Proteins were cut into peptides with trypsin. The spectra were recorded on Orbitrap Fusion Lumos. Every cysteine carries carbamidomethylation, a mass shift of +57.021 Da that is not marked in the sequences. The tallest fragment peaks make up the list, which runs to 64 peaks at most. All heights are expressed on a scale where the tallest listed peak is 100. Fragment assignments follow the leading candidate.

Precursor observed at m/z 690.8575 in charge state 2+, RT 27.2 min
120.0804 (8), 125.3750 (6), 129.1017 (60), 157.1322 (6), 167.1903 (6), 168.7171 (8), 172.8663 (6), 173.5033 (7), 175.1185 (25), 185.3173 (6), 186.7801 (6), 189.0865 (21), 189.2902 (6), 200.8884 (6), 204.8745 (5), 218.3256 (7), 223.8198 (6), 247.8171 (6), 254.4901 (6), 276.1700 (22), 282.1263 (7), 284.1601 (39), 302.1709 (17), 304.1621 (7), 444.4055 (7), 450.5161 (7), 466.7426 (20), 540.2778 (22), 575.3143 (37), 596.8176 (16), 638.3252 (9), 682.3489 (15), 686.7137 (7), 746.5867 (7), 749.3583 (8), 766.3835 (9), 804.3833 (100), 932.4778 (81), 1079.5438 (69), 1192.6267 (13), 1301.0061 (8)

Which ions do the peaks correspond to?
{"y1": 175.1185, "y2": 304.1621, "y5": 575.3143, "y7": 804.3833, "y8": 932.4778, "y8^2+": 466.7426, "y9": 1079.5438, "y9^2+": 540.2778, "y10": 1192.6267, "y10^2+": 596.8176, "b2": 189.0865, "b3": 302.1709, "b3-18": 284.1601, "precursor-17^2+": 682.3489, "internal FK": 276.1700, "imm F": 120.0804}

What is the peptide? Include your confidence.
STIFKNDSIAER
Probability: 0.99

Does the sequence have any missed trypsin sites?
No cut occurred after K5, so the count is 1.